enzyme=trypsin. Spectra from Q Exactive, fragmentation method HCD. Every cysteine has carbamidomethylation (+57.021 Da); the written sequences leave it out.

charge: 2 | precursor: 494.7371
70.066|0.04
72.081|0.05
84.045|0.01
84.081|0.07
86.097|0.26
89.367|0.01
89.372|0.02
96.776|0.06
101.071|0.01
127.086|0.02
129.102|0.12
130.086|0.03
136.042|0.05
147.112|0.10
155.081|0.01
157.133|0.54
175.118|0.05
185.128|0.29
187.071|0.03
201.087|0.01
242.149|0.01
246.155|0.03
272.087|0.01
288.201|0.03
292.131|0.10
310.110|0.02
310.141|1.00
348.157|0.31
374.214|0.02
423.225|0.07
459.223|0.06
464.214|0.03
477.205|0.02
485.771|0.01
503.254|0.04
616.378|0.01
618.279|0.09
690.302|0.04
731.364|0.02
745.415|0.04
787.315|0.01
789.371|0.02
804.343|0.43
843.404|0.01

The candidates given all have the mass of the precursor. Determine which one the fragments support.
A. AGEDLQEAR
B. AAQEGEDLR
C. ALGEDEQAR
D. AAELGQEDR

Choose C, ALGEDEQAR.

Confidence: very strong
Interpreted peaks: 175.118 is y1, 246.155 is y2, 374.214 is y3, 503.254 is y4, 618.279 is y5, 804.343 is y7, 459.223 is y8++, 185.128 is b2, 242.149 is b3, 787.315 is y7-NH3, 157.133 is a2, 187.071 is int. GE, 84.045 is E-H2O immonium, 86.097 is L/I immonium, 101.071 is Q immonium